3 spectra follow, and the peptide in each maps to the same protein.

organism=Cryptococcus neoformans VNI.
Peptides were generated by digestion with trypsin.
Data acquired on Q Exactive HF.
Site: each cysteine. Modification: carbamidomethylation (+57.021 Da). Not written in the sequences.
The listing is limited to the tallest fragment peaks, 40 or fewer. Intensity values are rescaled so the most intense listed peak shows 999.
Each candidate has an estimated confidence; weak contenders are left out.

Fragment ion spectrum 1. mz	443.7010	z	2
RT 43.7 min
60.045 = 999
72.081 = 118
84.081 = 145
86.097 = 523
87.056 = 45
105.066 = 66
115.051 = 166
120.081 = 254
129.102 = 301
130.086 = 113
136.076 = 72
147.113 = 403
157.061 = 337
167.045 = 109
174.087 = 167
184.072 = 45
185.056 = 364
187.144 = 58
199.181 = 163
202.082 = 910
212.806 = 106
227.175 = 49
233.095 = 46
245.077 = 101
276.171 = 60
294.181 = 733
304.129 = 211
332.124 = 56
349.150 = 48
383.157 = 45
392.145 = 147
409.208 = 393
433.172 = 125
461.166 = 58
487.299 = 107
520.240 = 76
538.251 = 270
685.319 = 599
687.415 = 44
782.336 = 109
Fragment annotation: y(1)+ +K at 147.113, y(2)+ +F at 294.181, y(3)+ +D at 409.208, y(4)+ +E at 538.251, y(5)+ +F at 685.319, b(2)+ +SN at 202.082, b(3)+ +F at 349.150, y(1)-H2O+ at 129.102, y(1)-NH3+ at 130.086, y(2)-H2O+ at 276.171, y(4)-H2O+ at 520.240, y(6)-NH3+ at 782.336, b(2)-H2O+ at 184.072, b(2)-NH3+ at 185.056, b(3)-NH3+ at 332.124, b(4)-NH3+ at 461.166, a(1)+ at 60.045, a(2)+ at 174.087, ED internal at 245.077, FED internal at 392.145, Imm-K-NH3 at 84.081, Imm-N at 87.056, Imm-F at 120.081
Candidate sequences:
1) SNFEDFK, firm

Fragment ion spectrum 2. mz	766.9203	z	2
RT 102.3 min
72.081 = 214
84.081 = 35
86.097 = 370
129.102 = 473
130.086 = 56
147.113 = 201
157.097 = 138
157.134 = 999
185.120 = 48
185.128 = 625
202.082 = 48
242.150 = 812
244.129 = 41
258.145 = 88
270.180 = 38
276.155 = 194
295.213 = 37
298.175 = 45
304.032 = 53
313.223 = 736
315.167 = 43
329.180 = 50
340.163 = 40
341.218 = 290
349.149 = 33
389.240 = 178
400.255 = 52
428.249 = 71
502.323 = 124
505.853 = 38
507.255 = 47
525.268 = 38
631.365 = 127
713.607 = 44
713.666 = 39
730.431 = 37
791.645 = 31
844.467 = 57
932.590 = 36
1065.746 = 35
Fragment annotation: y(1)+ +K at 147.113, y(2)+ +E at 276.155, y(3)+ +L at 389.240, y(4)+ +L at 502.323, y(5)+ +E at 631.365, y(6)+ +V at 730.431, b(2)+ +AI at 185.128, b(3)+ +G at 242.150, b(4)+ +V at 341.218, b(5)+ +S at 428.249, y(1)-H2O+ at 129.102, y(1)-NH3+ at 130.086, y(2)-H2O+ at 258.145, b(6)-NH3+ at 525.268, a(2)+ at 157.134, a(4)+ at 313.223, a(5)+ at 400.255, GV internal at 157.097, SN internal at 202.082, GVS internal at 244.129, IGV internal at 270.180, SNF internal at 349.149, Imm-V at 72.081, Imm-K-NH3 at 84.081, Imm-L/I at 86.097
Candidate sequences:
1) AIGVSNFNVELLEK, firm

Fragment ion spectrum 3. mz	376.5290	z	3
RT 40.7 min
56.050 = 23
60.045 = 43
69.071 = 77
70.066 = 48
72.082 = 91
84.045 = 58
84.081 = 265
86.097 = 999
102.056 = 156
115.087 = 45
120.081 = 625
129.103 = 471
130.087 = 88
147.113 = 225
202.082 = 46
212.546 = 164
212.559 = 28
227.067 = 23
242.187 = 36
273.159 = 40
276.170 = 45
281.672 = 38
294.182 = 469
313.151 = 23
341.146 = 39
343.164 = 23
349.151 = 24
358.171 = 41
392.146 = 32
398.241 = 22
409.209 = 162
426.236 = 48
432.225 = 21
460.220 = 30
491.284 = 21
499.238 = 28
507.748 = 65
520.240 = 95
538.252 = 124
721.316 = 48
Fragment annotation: y(1)+ +K at 147.113, y(2)+ +F at 294.182, y(3)+ +D at 409.209, y(4)+ +E at 538.252, y(5)++ +F at 343.164, y(8)++ +KSN at 507.748, b(2)+ +IK at 242.187, y(1)-H2O+ at 129.103, y(1)-NH3+ at 130.087, y(2)-H2O+ at 276.170, y(4)-H2O+ at 520.240, y(8)-NH3++ at 499.238, b(4)-NH3+ at 426.236, SN internal at 202.082, SNF internal at 349.151, FED internal at 392.146, Imm-S at 60.045, Imm-E-H2O at 84.045, Imm-K-NH3 at 84.081, Imm-L/I at 86.097, Imm-E at 102.056, Imm-F at 120.081
Candidate sequences:
1) IKSNFEDFK, firm

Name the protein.
Oxidoreductase (CNAG_03983, J9VH48).

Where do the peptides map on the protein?
AIGVSNFNVELLEK (157-170), IKSNFEDFK (264-272), SNFEDFK (266-272).

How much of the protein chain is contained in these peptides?
7% of the protein: 23 of 319 residues.